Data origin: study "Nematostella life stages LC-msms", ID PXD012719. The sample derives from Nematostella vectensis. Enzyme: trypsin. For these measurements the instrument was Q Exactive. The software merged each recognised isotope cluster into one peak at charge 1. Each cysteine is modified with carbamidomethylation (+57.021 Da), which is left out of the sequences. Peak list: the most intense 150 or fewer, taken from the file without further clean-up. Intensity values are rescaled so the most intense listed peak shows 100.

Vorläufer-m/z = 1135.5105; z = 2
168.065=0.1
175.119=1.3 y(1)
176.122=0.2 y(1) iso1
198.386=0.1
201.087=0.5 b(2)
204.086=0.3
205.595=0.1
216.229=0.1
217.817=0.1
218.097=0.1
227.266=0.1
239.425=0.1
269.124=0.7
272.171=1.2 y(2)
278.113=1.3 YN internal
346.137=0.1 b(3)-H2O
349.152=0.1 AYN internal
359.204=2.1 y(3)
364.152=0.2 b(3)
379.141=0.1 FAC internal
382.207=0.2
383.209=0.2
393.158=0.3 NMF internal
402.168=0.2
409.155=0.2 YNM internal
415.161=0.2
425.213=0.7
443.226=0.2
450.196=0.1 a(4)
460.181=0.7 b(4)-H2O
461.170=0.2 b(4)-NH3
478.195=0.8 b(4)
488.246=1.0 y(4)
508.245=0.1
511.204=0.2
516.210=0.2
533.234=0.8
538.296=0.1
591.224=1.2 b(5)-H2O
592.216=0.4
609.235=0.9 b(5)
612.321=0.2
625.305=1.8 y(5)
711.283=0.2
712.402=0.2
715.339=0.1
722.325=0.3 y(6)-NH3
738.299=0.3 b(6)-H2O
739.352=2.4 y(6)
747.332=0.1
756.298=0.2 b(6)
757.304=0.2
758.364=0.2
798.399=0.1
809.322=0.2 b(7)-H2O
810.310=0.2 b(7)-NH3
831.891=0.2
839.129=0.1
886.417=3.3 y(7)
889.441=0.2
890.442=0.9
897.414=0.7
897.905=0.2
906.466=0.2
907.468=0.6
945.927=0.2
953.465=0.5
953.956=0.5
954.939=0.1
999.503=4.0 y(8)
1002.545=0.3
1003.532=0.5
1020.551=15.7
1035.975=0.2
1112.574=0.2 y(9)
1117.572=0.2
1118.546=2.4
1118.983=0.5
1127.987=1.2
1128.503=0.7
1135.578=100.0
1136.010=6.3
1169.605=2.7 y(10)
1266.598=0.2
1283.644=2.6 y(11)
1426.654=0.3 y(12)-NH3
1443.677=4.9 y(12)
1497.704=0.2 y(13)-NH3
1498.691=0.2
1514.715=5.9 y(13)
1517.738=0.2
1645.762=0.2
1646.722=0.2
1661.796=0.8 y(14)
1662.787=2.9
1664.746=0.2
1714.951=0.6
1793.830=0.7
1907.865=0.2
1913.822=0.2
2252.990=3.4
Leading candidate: EAYNMFACNGILFNHESPR, 0.99
Theoretical neutral mass: 2269.0045 Da; Intensity explained: 22%; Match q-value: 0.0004; Measured neutral mass: 2269.006 Da; Order not fixed by the main ion series: E1-A2